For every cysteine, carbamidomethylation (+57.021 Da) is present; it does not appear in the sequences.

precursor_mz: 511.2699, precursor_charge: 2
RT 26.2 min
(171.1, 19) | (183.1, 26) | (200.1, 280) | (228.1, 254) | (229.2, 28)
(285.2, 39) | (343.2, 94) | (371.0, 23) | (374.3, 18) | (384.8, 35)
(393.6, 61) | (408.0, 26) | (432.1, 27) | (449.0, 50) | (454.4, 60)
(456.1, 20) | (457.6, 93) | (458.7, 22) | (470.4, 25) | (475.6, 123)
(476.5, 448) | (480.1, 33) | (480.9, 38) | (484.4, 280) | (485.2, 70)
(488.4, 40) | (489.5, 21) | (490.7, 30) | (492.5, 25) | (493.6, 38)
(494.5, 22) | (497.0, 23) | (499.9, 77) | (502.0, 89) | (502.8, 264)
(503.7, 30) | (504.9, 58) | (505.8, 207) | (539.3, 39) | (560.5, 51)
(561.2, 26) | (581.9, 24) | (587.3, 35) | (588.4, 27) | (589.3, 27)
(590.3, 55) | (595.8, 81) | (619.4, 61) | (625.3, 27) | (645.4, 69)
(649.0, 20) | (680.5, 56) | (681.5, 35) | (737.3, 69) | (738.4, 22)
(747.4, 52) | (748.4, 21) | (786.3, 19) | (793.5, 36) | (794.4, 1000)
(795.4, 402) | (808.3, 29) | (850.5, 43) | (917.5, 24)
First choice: NIGFDTGVAK
Conf.: 0.99
Other candidates: none
Mods: none
Calculated mass: 1020.5240 Da
Mass error: +1.2 ppm
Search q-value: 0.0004
Residues the ladder does not order: N1-I2, D5-T6, G7-K10
Fragment ions:
m/z 200.1: a2 or y2-H2O
m/z 228.1: b2
m/z 285.2: b3
m/z 374.3: y4
m/z 432.1: b4
m/z 502.0: precursor-H2O(2+)
m/z 590.3: y6
m/z 737.3: y7
m/z 738.4: y7 13C
m/z 786.3: b8-H2O
m/z 794.4: y8
m/z 795.4: y8 13C

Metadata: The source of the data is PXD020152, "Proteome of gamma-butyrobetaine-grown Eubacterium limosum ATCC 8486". The sample material stems from Eubacterium limosum. Enzymatic digestion was performed using trypsin. Measured on Orbitrap Fusion. Fragment masses are of low resolution, good to about 0.5 m/z.